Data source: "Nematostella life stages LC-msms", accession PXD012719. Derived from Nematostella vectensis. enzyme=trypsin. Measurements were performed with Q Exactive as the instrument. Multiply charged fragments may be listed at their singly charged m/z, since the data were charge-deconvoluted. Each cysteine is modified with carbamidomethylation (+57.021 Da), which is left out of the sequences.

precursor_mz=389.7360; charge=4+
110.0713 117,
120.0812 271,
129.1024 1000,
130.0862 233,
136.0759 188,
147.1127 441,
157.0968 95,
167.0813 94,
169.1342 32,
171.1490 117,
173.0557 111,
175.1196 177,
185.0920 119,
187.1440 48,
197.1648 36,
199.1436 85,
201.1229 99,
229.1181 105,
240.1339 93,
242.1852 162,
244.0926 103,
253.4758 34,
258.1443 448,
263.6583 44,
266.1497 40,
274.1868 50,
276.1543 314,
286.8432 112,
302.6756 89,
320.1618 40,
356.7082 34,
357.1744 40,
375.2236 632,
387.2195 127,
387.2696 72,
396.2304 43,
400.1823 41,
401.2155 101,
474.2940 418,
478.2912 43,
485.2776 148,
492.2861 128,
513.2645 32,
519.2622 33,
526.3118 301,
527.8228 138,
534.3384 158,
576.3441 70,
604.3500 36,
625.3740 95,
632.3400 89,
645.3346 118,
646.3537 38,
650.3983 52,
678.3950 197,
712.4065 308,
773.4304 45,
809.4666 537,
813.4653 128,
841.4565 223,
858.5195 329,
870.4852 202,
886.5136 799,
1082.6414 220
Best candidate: LKYPDRIPVVVEK
Posterior probability: 0.99
Modifications: none; Molecular formula: C73H122N18O19; Monoisotopic mass: 1554.9134 Da; Precursor mass error: +1.0 ppm; Intensity explained: 59%; Bonds covered: 10 of 12; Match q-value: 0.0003; Protein: Gamma-aminobutyric acid receptor-associated protein-like 2 (NEMVEDRAFT_v1g181063, A7RRA1); Protein positions: 23-35; Taxon: Nematostella vectensis; Neutral mass: 1554.915 Da; Stretches of unproven order: L1-K2, D5-R6
Assigned peaks: y1-H2O (129.1024); y1-NH3 (130.0862); Y immonium (136.0759); y1 (147.1127); int(VV-CO) (171.1490); int(VV) (199.1436); int(VE-CO) (201.1229); int(VE) (229.1181); b2 (242.1852); y2-H2O (258.1443); y2 (276.1543); y3 (375.2236); b6(2+) (387.2195); y4 (474.2940); b4-NH3 (485.2776); b8(2+) (492.2861); y9(2+) (527.8228); y10(2+) (576.3441); int(PDRIPV) (678.3950); b6 (773.4304); a7 (858.5195); b7 (886.5136); b9 (1082.6414)